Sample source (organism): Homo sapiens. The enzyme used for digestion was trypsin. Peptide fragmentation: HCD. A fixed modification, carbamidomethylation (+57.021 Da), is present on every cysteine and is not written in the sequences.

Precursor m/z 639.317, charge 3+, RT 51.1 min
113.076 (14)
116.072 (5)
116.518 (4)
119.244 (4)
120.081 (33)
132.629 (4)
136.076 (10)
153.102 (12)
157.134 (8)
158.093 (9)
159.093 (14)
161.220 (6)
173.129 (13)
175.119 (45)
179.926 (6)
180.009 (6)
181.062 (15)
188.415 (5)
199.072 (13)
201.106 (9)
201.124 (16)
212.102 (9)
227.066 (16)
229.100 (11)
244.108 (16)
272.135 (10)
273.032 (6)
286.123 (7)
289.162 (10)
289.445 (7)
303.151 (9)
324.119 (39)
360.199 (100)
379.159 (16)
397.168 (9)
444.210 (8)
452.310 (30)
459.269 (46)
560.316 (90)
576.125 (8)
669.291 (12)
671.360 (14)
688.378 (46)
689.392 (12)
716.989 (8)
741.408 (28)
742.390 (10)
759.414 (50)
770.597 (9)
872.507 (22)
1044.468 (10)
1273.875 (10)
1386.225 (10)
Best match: EDPMGWQSLLAQTVANR (confidence 99%)
Modified residues: none | Calculated mass: 1914.9258 Da | Intensity explained: 62% | Bond coverage: 7 of 16 | Neutral mass: 1914.929 Da
What each peak is:
175.119  y1
289.162  y2
360.199  y3
459.269  y4
560.316  y5
688.378  y6
759.414  y7
158.093  y1-NH3
272.135  y2-NH3
741.408  y7-H2O
742.390  y7-NH3
227.066  b2-H2O
324.119  b3-H2O
173.129  internal SL-CO
201.106  internal PM-CO
201.124  internal SL
229.100  internal PM
244.108  internal GW
286.123  internal PMG
159.093  immonium W